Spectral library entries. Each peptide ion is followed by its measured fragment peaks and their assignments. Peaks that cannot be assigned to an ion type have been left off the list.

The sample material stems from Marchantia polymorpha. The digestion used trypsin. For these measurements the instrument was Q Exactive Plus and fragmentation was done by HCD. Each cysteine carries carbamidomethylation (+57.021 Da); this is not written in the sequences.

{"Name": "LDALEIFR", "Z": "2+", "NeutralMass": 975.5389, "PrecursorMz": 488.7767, "mass_to_charge": [102.055, 112.087, 120.081, 157.133, 158.092, 175.118, 185.129, 187.071, 201.123, 215.139, 229.118, 243.134, 272.161, 282.145, 300.155, 305.159, 314.170, 322.186, 339.205, 385.244, 413.237, 418.244, 427.253, 429.196, 435.271, 503.288, 542.284, 546.301, 547.291, 564.312, 677.396, 748.434, 845.442, 863.460], "i": [2, 2, 9, 16, 4, 21, 6, 2, 42, 2, 75, 5, 3, 4, 36, 7, 5, 12, 1, 4, 2, 3, 1, 5, 31, 1, 2, 6, 1, 75, 41, 100, 3, 77], "ion": ["imm(E)", "imm(R-NH3)", "imm(F)", "int AL-CO", "y1-NH3", "y1", "int AL", "int DA", "a2", "int LE-CO", "b2", "int LE", "a3", "b3-H2O", "b3", "y2-NH3", "int ALE", "y2", "y5^2", "a4", "b4", "y3-NH3", "int ALEI", "int DALE", "y3", "int LEIF", "b5", "y4-H2O", "y4-NH3", "y4", "y5", "y6", "y7-H2O", "y7"]}
How sure: almost certain

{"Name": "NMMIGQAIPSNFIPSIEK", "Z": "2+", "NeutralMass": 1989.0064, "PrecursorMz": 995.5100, "mass_to_charge": [101.071, 102.055, 104.053, 120.080, 129.102, 147.112, 173.128, 201.123, 218.095, 246.090, 257.124, 299.169, 313.187, 349.136, 370.207, 377.129, 490.211, 555.310, 559.282, 573.322, 675.291, 686.404, 729.302, 746.328, 842.384, 1131.599, 1244.688, 1500.797], "i": [9, 5, 17, 15, 12, 9, 5, 11, 10, 34, 5, 6, 5, 8, 5, 52, 12, 5, 12, 96, 6, 11, 13, 21, 5, 100, 19, 32], "ion": ["imm(Q)", "imm(E)", "imm(M)", "imm(F)", "y1-H2O", "y1", "int SI-CO", "int SI", "a2", "b2", "int GQA", "int IGQ", "int QAI", "a3", "int IGQA", "b3", "b4", "y5-H2O", "int PSNFI", "y5", "b6", "y6", "b7-NH3", "b7", "b8-NH3", "y10", "y11", "y14"]}
How sure: almost certain

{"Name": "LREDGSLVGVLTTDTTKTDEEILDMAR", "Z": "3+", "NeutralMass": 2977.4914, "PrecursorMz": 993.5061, "mass_to_charge": [175.119, 298.175, 316.188, 377.195, 464.251, 492.226, 514.264, 605.310, 660.826, 711.345, 718.395, 761.870, 771.404, 819.401, 847.432, 870.464, 920.440, 927.491, 944.511, 976.465, 976.979, 987.505, 1002.011, 1026.554, 1055.022, 1091.502, 1131.066, 1139.646, 1192.549, 1233.138, 1240.683, 1301.655, 1320.641, 1421.693, 1456.765, 1522.737, 1658.846, 1839.848], "i": [33, 32, 13, 65, 13, 20, 29, 13, 24, 20, 14, 31, 17, 14, 17, 36, 13, 36, 15, 32, 19, 100, 26, 68, 17, 36, 14, 35, 92, 25, 13, 27, 35, 21, 27, 14, 14, 13], "ion": ["y1", "int LTT-H2O", "int LTT", "y3", "b9^2", "y4", "b4", "y5", "y11^2", "y12^2", "y6", "y13^2", "b7", "y14^2", "y7", "b8", "y16^2", "b9", "b18^2", "y8", "y17^2", "p-H2O^3", "b19^2", "b10", "y19^2", "y9", "b21^2", "b11", "y10", "y23^2", "b12", "b24^2", "y11", "y12", "b14", "y13", "b16", "y16"]}
How sure: almost certain